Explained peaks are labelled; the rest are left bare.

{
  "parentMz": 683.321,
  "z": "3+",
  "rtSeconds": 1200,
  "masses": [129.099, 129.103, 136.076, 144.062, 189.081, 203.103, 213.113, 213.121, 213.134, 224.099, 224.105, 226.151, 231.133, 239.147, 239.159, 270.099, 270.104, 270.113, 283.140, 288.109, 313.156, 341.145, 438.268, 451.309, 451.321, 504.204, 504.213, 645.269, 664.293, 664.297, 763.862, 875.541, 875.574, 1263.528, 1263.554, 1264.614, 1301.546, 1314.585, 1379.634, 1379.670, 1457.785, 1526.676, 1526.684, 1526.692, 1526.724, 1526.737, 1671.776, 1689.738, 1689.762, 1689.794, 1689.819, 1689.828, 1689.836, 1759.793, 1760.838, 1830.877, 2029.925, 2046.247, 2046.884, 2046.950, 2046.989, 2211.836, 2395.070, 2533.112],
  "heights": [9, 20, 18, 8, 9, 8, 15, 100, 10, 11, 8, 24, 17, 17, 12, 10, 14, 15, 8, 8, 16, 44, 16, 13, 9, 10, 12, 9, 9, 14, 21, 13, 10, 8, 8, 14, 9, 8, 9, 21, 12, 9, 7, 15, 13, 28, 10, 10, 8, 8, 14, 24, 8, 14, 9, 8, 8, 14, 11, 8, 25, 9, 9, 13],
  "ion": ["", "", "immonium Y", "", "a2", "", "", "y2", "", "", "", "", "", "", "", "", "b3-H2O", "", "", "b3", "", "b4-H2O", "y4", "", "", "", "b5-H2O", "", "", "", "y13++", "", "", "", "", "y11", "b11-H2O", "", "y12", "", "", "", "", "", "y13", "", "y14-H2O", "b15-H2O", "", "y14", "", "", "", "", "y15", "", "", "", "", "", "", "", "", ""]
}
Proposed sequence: ESAAYFDYKDESGFPKPP [90%]
Calculated monoisotopic mass: 2046.9211 Da
Backbone bonds with an ion: 7 of 17
Source protein: NEDD4 family-interacting protein 1 (NDFIP1, Q9BT67)
Organism: Homo sapiens
Observed mass: 2046.941 Da
Residues the ladder does not order: E1-A3, Y8-F14, P15-K16

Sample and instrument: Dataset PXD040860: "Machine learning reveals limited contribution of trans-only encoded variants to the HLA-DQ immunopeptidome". Sample from Homo sapiens. Sample details: run type: fraction series; strain: IHW09061; material: HLA-homozygous B lymphoblastoid cells; medium: RPMI with 15% fetal bovine serum and sodium pyruvate; extract: HLA-DQ-bound peptides (SPVL3 antibody affinity eluate); fraction: RP-HPLC fraction 21. Proteolytic digestion was not part of the sample preparation. Mass spectrometer used: TripleTOF 5600.